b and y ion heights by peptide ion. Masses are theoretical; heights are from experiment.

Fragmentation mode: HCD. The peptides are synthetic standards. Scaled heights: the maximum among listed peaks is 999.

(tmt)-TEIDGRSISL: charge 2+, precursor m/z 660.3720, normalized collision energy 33
-----
  m/z 132.102 intensité 30 [y1]
  m/z 219.134 intensité 180 [y2]
  m/z 331.218 intensité 110 [b1]
  m/z 332.218 intensité 20 [y3]
  m/z 451.251 intensité 210 [b6++]
  m/z 460.260 intensité 180 [b2]
  m/z 494.767 intensité 110 [b7++]
  m/z 495.267 intensité 40 [y9++]
  m/z 551.309 intensité 120 [b8++]
  m/z 573.345 intensité 90 [b3]
  m/z 594.825 intensité 210 [b9++]
  m/z 632.373 intensité 999 [y6]
  m/z 688.371 intensité 819 [b4]
  m/z 745.393 intensité 20 [b5]
  m/z 747.400 intensité 40 [y7]
  m/z 860.484 intensité 70 [y8]
  m/z 989.526 intensité 60 [y9]
-----

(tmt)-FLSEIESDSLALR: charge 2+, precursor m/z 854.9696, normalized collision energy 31
-----
  m/z 175.119 intensité 300 [y1]
  m/z 288.203 intensité 10 [y2]
  m/z 359.240 intensité 20 [y3]
  m/z 377.239 intensité 490 [b1]
  m/z 472.324 intensité 10 [y4]
  m/z 490.323 intensité 370 [b2]
  m/z 559.356 intensité 999 [y5]
  m/z 566.796 intensité 20 [y10++]
  m/z 577.355 intensité 140 [b3]
  m/z 610.312 intensité 50 [y11++]
  m/z 666.854 intensité 50 [y12++]
  m/z 674.383 intensité 10 [y6]
  m/z 706.397 intensité 340 [b4]
  m/z 761.415 intensité 250 [y7]
  m/z 819.481 intensité 220 [b5]
  m/z 890.458 intensité 150 [y8]
  m/z 948.524 intensité 280 [b6]
  m/z 1003.542 intensité 220 [y9]
  m/z 1035.556 intensité 50 [b7]
  m/z 1132.584 intensité 140 [y10]
  m/z 1150.583 intensité 639 [b8]
  m/z 1219.616 intensité 480 [y11]
  m/z 1237.615 intensité 80 [b9]
  m/z 1332.701 intensité 450 [y12]
  m/z 1350.699 intensité 80 [b10]
  m/z 1421.736 intensité 170 [b11]
  m/z 1534.820 intensité 130 [b12]
-----

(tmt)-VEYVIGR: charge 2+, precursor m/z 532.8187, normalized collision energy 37
-----
  m/z 175.119 intensité 559 [y1]
  m/z 232.140 intensité 110 [y2]
  m/z 329.239 intensité 230 [b1]
  m/z 345.224 intensité 80 [y3]
  m/z 444.293 intensité 80 [y4]
  m/z 458.281 intensité 440 [b2]
  m/z 607.356 intensité 360 [y5]
  m/z 621.345 intensité 889 [b3]
  m/z 720.413 intensité 999 [b4]
  m/z 736.399 intensité 400 [y6]
  m/z 833.497 intensité 270 [b5]
  m/z 890.518 intensité 210 [b6]
-----

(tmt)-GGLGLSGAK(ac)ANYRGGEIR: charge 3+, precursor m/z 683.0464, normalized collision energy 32
-----
  m/z 175.119 intensité 210 [y1]
  m/z 287.192 intensité 30 [b1]
  m/z 288.203 intensité 999 [y2]
  m/z 344.213 intensité 20 [b2]
  m/z 425.730 intensité 20 [y7++]
  m/z 457.297 intensité 40 [b3]
  m/z 506.803 intensité 20 [b9++]
  m/z 514.319 intensité 40 [b4]
  m/z 531.289 intensité 40 [y5]
  m/z 542.322 intensité 10 [b10++]
  m/z 627.403 intensité 40 [b5]
  m/z 710.868 intensité 20 [y13++]
  m/z 714.435 intensité 20 [b6]
  m/z 758.925 intensité 20 [b13++]
  m/z 771.456 intensité 20 [b7]
  m/z 795.921 intensité 20 [y15++]
  m/z 815.947 intensité 10 [b15++]
  m/z 842.493 intensité 30 [b8]
  m/z 880.468 intensité 350 [b16++]
  m/z 880.974 intensité 569 [y17++]
  m/z 937.010 intensité 50 [b17++]
-----

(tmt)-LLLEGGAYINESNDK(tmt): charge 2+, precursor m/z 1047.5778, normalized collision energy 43
-----
  m/z 343.254 intensité 999 [b1]
  m/z 376.276 intensité 579 [y1]
  m/z 456.338 intensité 739 [b2]
  m/z 491.303 intensité 90 [y2]
  m/z 569.422 intensité 280 [b3]
  m/z 605.346 intensité 70 [y3]
  m/z 692.378 intensité 140 [y4]
  m/z 698.465 intensité 170 [b4]
  m/z 755.486 intensité 90 [b5]
  m/z 812.508 intensité 180 [b6]
  m/z 821.420 intensité 40 [y5]
  m/z 883.545 intensité 180 [b7]
  m/z 935.463 intensité 80 [y6]
  m/z 1046.608 intensité 80 [b8]
  m/z 1048.547 intensité 40 [y7]
  m/z 1159.692 intensité 10 [b9]
  m/z 1211.611 intensité 20 [y8]
  m/z 1273.735 intensité 20 [b10]
  m/z 1396.691 intensité 20 [y11]
-----

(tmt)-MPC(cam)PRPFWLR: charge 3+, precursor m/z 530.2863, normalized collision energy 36
-----
  m/z 175.119 intensité 589 [y1]
  m/z 361.211 intensité 400 [b1]
  m/z 436.228 intensité 250 [b5++]
  m/z 474.282 intensité 80 [y3]
  m/z 558.288 intensité 330 [b7++]
  m/z 614.824 intensité 440 [y9++]
  m/z 618.294 intensité 370 [b3]
  m/z 621.351 intensité 120 [y4]
  m/z 651.328 intensité 470 [b8++]
  m/z 707.870 intensité 230 [b9++]
  m/z 718.404 intensité 999 [y5]
-----

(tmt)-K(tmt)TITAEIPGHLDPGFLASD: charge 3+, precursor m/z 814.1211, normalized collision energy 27
-----
  m/z 134.045 intensité 20 [y1]
  m/z 221.077 intensité 110 [y2]
  m/z 292.114 intensité 40 [y3]
  m/z 344.742 intensité 10 [b2++]
  m/z 401.284 intensité 60 [b3++]
  m/z 405.198 intensité 30 [y4]
  m/z 451.807 intensité 40 [b4++]
  m/z 487.326 intensité 30 [b5++]
  m/z 551.847 intensité 180 [b6++]
  m/z 587.428 intensité 10 [b1]
  m/z 608.389 intensité 350 [b7++]
  m/z 656.916 intensité 20 [b8++]
  m/z 685.426 intensité 70 [b9++]
  m/z 706.341 intensité 410 [y7]
  m/z 753.956 intensité 220 [b10++]
  m/z 810.498 intensité 180 [b11++]
  m/z 821.368 intensité 60 [y8]
  m/z 868.011 intensité 999 [b12++]
  m/z 902.608 intensité 10 [b4]
  m/z 945.048 intensité 40 [b14++]
  m/z 1018.583 intensité 110 [b15++]
  m/z 1075.125 intensité 90 [b16++]
  m/z 1102.687 intensité 50 [b6]
  m/z 1110.643 intensité 60 [b17++]
  m/z 1215.771 intensité 130 [b7]
  m/z 1225.585 intensité 60 [y12]
-----

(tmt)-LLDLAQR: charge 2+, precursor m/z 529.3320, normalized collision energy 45
-----
  m/z 175.119 intensité 500 [y1]
  m/z 303.178 intensité 50 [y2]
  m/z 343.254 intensité 240 [b1]
  m/z 374.215 intensité 50 [y3]
  m/z 456.338 intensité 130 [b2]
  m/z 487.299 intensité 490 [y4]
  m/z 571.365 intensité 999 [b3]
  m/z 602.326 intensité 50 [y5]
  m/z 684.449 intensité 190 [b4]
  m/z 715.410 intensité 60 [y6]
  m/z 755.486 intensité 60 [b5]
-----